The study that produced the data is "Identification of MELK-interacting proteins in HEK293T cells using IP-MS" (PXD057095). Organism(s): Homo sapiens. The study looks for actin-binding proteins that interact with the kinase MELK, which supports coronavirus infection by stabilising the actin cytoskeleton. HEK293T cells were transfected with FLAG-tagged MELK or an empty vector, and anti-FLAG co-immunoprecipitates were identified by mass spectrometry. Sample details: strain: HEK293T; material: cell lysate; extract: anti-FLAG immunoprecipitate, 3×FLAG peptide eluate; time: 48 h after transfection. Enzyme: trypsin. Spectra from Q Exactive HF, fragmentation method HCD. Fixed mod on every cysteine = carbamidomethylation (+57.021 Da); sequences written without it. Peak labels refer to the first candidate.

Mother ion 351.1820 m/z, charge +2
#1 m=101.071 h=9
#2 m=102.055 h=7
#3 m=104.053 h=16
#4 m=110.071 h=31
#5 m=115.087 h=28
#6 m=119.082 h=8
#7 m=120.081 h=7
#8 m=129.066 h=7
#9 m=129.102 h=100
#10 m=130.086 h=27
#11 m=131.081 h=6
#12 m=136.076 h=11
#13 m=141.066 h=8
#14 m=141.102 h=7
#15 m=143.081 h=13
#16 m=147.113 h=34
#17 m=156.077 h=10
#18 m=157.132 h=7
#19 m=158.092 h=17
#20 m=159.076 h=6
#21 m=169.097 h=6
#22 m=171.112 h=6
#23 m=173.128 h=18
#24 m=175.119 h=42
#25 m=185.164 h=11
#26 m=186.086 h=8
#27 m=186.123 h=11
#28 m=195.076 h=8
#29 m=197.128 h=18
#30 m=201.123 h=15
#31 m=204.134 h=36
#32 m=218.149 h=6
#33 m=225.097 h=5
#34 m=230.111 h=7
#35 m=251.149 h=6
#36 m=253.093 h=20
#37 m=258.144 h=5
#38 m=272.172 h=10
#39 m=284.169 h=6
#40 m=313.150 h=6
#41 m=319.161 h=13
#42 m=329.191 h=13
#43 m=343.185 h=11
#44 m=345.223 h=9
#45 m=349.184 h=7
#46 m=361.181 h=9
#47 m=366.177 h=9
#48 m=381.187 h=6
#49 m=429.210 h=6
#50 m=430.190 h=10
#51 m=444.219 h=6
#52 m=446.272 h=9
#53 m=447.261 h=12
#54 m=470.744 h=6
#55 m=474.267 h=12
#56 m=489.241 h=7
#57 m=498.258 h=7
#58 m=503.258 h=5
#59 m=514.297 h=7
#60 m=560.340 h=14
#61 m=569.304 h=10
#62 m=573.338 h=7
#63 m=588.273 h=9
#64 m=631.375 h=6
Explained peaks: a2 131.08, b2-H2O 141.07, y1-NH3 158.09, b2 159.08, y1 175.12, b3 258.14, y2 272.17, y3 329.19, b5 430.19, y4 444.22
Ranking: {"GTVDGPR": 0.90}
Modified residues: none
Monoisotopic mass: 700.3504 Da
Error: -1.4 ppm
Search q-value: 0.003
Neutral mass: 700.349 Da
Order taken from the database: G1-T2